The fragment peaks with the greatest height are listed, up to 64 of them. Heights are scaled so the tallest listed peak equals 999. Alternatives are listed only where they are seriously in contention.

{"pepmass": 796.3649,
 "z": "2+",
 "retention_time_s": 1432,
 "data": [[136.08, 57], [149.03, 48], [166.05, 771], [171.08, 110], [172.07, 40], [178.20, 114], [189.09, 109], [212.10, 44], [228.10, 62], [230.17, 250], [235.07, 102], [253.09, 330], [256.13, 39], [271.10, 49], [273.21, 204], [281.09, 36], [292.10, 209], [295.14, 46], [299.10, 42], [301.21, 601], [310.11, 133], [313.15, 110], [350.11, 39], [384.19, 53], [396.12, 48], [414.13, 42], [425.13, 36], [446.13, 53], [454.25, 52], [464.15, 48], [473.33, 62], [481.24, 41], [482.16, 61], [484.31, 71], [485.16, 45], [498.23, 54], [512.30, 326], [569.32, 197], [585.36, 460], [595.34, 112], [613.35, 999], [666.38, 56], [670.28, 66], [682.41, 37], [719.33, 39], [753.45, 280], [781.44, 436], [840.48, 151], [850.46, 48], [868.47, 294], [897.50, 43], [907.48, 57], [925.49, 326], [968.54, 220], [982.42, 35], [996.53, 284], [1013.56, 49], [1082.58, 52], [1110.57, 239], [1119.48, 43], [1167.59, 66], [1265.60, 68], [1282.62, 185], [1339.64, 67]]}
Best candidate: [TMT6plex]-APNTPASGANGDGSM[Oxidation]
P(correct): 0.99
Formula: C60[13C]4H103N18[15N]O26S; Theoretical neutral mass: 1590.7147 Da; Explained intensity: 85%; Bonds covered: 12 of 14; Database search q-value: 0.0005; Protein match: Protease 1 (P15636); Organism: Achromobacter lyticus; Observed mass: 1590.715 Da; Residues the ladder does not order: P2-N3, P5-A6
Assignments: y1 at 166.05 | y2 at 253.09 | y3 at 310.11 | y4 at 425.13 | y5 at 482.16 | b1 at 301.21 | b3 at 512.30 | b4 at 613.35 | b6 at 781.44 | b7 at 868.47 | b8 at 925.49 | b9 at 996.53 | b10 at 1110.57 | b11 at 1167.59 | b12 at 1282.62 | b13 at 1339.64 | y2-CH4SO at 189.09 | y2-H2O at 235.07 | y3-H2O at 292.10 | y5-H2O at 464.15 | b4-H2O at 595.34 | b7-H2O at 850.46 | b8-H2O at 907.48 | b12-NH3 at 1265.60 | a1 at 273.21 | a3 at 484.31 | a4 at 585.36 | a6 at 753.45 | a7 at 840.48 | a8 at 897.50 | a9 at 968.54 | a10 at 1082.58 | int(NG) at 172.07 | int(PN) at 212.10 | int(PAS) at 256.13 | int(PNT-H2O) at 295.14 | int(PNT) at 313.15 | int(NTPA) at 384.19 | int(PNTPA) at 481.24 | int(PASGAN) at 498.23 | intact tag at 230.17

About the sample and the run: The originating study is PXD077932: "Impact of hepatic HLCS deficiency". Sample: Mus musculus. Experimental condition: run type: fraction series; material: liver; genotype: Hlcs floxed; time: 24 h fasted; tmt mix: eGFP-injected control and iCre-injected Hlcs liver knockout; fraction: 5. Enzyme: trypsin. Fragmentation: HCD; instrument: Orbitrap Fusion Lumos.